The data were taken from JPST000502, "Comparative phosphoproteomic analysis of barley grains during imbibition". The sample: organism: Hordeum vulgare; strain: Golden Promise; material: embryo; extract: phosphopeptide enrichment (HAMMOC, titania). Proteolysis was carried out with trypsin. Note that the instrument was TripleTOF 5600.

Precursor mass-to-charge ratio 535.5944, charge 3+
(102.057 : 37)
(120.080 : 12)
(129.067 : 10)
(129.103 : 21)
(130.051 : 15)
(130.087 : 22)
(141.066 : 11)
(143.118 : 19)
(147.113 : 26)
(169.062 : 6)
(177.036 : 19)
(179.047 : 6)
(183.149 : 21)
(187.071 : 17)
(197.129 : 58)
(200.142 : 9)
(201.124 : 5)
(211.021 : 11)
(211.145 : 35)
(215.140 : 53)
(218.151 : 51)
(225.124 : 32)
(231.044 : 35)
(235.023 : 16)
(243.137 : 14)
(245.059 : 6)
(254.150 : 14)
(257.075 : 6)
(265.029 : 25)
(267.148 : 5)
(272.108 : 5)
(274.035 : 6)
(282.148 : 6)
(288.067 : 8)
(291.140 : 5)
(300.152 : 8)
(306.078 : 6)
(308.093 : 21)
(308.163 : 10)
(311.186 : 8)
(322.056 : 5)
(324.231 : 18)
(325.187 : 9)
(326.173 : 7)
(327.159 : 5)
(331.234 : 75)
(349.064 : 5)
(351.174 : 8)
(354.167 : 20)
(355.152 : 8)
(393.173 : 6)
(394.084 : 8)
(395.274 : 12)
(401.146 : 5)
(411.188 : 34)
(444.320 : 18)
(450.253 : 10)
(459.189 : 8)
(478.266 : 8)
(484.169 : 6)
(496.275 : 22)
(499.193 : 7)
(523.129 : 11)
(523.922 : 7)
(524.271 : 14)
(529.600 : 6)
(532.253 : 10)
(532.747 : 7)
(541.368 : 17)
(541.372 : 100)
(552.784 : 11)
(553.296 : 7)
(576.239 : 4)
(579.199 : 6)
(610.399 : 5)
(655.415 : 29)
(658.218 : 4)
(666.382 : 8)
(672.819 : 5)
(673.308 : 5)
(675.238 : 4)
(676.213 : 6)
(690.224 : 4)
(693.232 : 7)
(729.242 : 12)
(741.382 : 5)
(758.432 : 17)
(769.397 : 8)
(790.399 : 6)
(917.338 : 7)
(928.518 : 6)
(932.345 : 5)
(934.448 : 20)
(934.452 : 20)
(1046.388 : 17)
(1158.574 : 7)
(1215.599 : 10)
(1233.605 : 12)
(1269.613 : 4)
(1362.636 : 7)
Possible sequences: {"ELEGIC[Glutathione]NPIIAK": 0.45, "ELEGLC[Glutathione]NPIIAK": 0.45}
I/L variants: identical fragment masses.
Neutral mass: 1603.761 Da
Fragment matches for the first candidate:
y5 541.372
y3 331.234
a2 215.140
y2 218.151
a1 102.057
internal PI 211.145
b4-H2O 411.188
b2-H2O 225.124
y6 655.415
y1 147.113
y1-NH3 130.087
internal PI-CO 183.149
y1-H2O 129.103
b3-H2O 354.167
internal PII 324.231
y4 444.320
internal EG 187.071
b7-H2O 1046.388
b5-H2O 524.271
b2 243.137
y9 1233.605
internal C[Glutathione]N 523.129
y7 2+ 532.253
y2-H2O 200.142
internal NPI 325.187
internal GIC[Glutathione]N 693.232
y10 1362.636
internal EG-H2O 169.062
precursor-H2O 3+ 529.600
y2-NH3 201.124
y10-H2O 2+ 672.819
y10-NH3 2+ 673.308
b6-H2O 932.345